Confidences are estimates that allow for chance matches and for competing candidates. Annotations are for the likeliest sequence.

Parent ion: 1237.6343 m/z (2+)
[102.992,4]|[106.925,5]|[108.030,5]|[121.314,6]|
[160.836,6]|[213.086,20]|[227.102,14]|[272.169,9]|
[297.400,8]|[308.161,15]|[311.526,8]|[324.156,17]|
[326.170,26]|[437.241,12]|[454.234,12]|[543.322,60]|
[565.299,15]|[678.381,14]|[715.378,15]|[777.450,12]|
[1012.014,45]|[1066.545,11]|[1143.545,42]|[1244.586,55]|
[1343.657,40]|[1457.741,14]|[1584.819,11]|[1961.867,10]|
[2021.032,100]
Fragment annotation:
213.086 b2
227.102 internal-PE
272.169 y2
308.161 b3-H2O
324.156 internal-PPE
326.170 b3
437.241 internal-PPEL
454.234 b4
543.322 y5
565.299 internal-PPELQ
678.381 internal-PPELQL
715.378 y7
1066.545 y20-NH3++
1143.545 y11
1244.586 y12
1343.657 y13
1584.819 y15
2021.032 y19
Suggested sequence: DPIQPPELQLVTPMAEGDTGLPR [0.90]
Modified residues: none
Formula: C108H176N28O36S
Precursor error: +0.7 ppm
Intensity explained: 80%
Backbone bonds with an ion: 10 of 22
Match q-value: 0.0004
Order not shown by the fragments: D1-P2, P5-L8, Q9-L10, P13-E16, G17-D18, T19-L21, P22-R23

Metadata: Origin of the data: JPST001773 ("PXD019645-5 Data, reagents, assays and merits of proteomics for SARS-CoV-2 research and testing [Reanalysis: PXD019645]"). Proteins were digested with trypsin. MS instrument: Orbitrap Fusion Lumos.